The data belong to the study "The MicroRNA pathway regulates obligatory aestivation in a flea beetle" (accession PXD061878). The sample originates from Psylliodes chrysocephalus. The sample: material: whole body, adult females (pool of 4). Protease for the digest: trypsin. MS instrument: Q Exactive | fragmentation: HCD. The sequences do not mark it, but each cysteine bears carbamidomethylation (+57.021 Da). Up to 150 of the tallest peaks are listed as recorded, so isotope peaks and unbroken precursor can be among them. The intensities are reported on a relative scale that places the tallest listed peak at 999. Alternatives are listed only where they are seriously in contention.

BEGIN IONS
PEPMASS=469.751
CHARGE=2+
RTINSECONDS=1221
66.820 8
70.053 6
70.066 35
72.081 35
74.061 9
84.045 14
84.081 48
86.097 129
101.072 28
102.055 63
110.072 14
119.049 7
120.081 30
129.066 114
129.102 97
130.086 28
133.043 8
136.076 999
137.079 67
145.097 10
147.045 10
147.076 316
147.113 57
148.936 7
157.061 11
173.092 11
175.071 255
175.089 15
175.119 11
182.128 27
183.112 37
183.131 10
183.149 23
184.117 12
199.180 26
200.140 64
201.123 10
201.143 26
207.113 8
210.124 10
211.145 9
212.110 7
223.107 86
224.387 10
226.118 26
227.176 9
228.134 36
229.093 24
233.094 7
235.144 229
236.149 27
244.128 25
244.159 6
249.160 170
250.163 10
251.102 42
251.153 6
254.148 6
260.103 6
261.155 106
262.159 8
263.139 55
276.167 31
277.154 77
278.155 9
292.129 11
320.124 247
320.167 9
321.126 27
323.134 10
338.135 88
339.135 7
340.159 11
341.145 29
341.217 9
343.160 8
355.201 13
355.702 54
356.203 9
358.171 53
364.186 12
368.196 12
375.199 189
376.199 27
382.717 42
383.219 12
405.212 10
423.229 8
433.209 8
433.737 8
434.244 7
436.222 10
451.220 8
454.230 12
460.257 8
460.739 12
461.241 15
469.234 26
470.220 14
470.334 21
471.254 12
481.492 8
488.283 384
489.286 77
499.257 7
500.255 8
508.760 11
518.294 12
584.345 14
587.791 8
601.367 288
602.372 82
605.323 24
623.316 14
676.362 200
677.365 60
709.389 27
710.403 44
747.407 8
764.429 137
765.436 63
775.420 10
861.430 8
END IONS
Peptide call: SSYLLNNK
Reliability: 0.99
PTMs: none | Molecular formula: C41H67N11O14 | Explained intensity: 72% | Bonds covered: 6 of 7 | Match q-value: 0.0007 | Source protein: NADH-ubiquinone oxidoreductase 75 kDa subunit, mitochondrial (PSYICH_LOCUS8781, A0A9P0D0V9) | Organism: Psylliodes chrysocephalus | Observed mass: 937.487 Da
Peaks accounted for:
136.08  imm Y
488.28  y4
147.08  a2
601.37  y5
175.07  b2
320.12  b3-H2O
375.20  y3
249.16  int YL-CO
764.43  y6
86.10  imm L/I
261.16  y2
129.10  y1-H2O
338.14  b3
223.11  int SY-CO
602.37  y5 isotope
277.15  int YL
489.29  y4 isotope
137.08  imm Y isotope
200.14  int LN-CO
765.44  y6 isotope
147.11  y1
358.17  y3-NH3
84.08  imm K-NH3
382.72  y6(2+)
251.10  int SY
228.13  int LN
130.09  y1-NH3
321.13  b3-H2O isotope
376.20  y3 isotope
199.18  int LL-CO
244.13  y2-NH3
229.09  int NN
461.24  prec-NH3(2+)
584.35  y5-NH3
383.22  y6(2+) isotope
364.19  int SYL
157.06  b2-H2O
250.16  int YL-CO isotope
227.18  int LL
341.22  int LLN
278.16  int YL isotope
451.22  b4
747.41  y6-NH3
262.16  y2 isotope
433.21  b4-H2O
233.09  int SY-H2O
339.14  b3 isotope